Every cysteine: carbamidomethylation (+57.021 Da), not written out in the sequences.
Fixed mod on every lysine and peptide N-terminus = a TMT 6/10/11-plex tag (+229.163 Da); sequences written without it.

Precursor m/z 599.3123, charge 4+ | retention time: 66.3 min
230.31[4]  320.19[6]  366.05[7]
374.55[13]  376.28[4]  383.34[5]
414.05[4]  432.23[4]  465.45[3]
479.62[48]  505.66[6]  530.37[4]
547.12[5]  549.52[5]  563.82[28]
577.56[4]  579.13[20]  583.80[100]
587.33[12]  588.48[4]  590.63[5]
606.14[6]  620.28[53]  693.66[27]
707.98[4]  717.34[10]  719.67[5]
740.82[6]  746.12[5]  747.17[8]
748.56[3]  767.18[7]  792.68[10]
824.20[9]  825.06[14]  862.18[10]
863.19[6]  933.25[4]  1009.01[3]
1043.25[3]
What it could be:
  AGQNKPAIFM[Oxidation]DCGFHAR (99%)
Modifications: oxidation on M10 | Formula: C99[13C]8H166N28[15N]2O28S2 | Share of listed intensity explained: 56% | Bonds covered: 10 of 16 | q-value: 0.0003 | From protein: Carboxypeptidase B (CPB1, P15086) | Location: 162-178 | Species: Homo sapiens | Measured neutral mass: 2393.220 Da
Peak identities:
230.31[4](unknown)  320.19[6](unknown)  366.05[7](y3-17)
374.55[13](y6(2+))  376.28[4](unknown)  383.34[5](y3)
414.05[4](unknown)  432.23[4](unknown)  465.45[3](unknown)
479.62[48](b5(2+))  505.66[6](unknown)  530.37[4](y4)
547.12[5](unknown)  549.52[5](unknown)  563.82[28](b7(2+))
577.56[4](unknown)  579.13[20](y9(2+))  583.80[100](unknown)
587.33[12](y5)  588.48[4](y5 M+1)  590.63[5](unknown)
606.14[6](unknown)  620.28[53](b8(2+))  693.66[27](b9(2+))
707.98[4](unknown)  717.34[10](b15(3+))  719.67[5](unknown)
740.82[6](unknown)  746.12[5](unknown)  747.17[8](y6)
748.56[3](unknown)  767.18[7](b10(2+))  792.68[10](unknown)
824.20[9](b11(2+))  825.06[14](unknown)  862.18[10](y7)
863.19[6](y7 M+1)  933.25[4](unknown)  1009.01[3](unknown)
1043.25[3](unknown)

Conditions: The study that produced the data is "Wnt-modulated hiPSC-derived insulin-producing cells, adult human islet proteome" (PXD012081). Source species: Homo sapiens. Cleaved with trypsin. MS/MS on Orbitrap Fusion, fragmentation by CID. Expect fragment mass errors of up to 0.5 m/z.